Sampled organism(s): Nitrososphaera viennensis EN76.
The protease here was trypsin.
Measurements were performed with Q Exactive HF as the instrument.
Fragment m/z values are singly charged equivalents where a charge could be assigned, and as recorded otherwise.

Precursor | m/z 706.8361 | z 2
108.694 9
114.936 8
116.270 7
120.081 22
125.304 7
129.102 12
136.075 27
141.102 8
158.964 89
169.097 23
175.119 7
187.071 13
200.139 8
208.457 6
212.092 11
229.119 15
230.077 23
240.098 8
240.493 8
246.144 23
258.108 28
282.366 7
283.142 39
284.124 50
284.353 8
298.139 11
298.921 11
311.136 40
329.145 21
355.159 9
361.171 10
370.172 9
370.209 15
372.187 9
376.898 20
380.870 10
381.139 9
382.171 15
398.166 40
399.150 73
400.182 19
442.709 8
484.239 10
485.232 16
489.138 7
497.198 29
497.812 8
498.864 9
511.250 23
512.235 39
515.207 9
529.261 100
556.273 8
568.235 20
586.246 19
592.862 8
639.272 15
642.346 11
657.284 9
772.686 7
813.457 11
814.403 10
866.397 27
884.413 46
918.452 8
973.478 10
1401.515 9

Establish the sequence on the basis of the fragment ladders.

At charge 2+, a precursor m/z of 706.8361 gives a neutral mass of 1411.658 Da.

y ions, from the C-terminus, starting at water plus a proton (19.018):
y2 246.144: +227.126 = a gap consistent with A + R, or L/I + N, or Q + V
y3 361.171: +115.027 = D
y5 529.261: +168.090 = a gap consistent with A + P
y6 642.346: +113.085 = L/I
Last y ion to MH+: 770.32 = residues left unassigned

With a proton (1.007) as the starting point, the b ladder from the N-terminus reads:
b? 187.071: +186.064 = a gap consistent with W, or A + D, or E + G
b? 258.108: +71.037 = A
b? 329.145: +71.037 = A
b? 400.182: +71.037 = A
b? 515.207: +115.025 = D
b? 586.246: +71.039 = A
b? 657.284: +71.038 = A
b? 884.413: +227.129 = a gap consistent with A + R, or L/I + N, or Q + V

The complement of y 642.346 lies 114.04 from b 657.284: N

These steps get as far as {186.064}AAADAANL{168.090}D{227.126}, leaving the gaps open. Each L may be isoleucine.

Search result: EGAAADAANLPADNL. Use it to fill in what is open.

EG weighs 186.064, for the gap of 186.064.
PA weighs 168.090, for the gap of 168.090.
NL weighs 227.127, for the gap of 227.126.
Peptide mass: 1411.658 Da (calculated).

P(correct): 99%
Assignments: {"141.10": "internal PA-CO", "169.10": "internal PA", "187.07": "b2", "229.12": "y2-NH3", "230.08": "internal DN", "240.10": "b3-H2O", "246.14": "y2", "258.11": "b3", "284.12": "internal PAD", "311.14": "b4-H2O", "329.15": "b4", "361.17": "y3", "370.21": "internal AANL", "372.19": "a5", "382.17": "b5-H2O", "398.17": "internal PADN", "400.18": "b5", "497.20": "b6-H2O", "511.25": "y5-H2O", "512.24": "y5-NH3", "515.21": "b6", "529.26": "y5", "568.24": "b7-H2O", "586.25": "b7", "639.27": "b8-H2O", "642.35": "y6", "657.28": "b8", "866.40": "b10-H2O", "884.41": "b10"}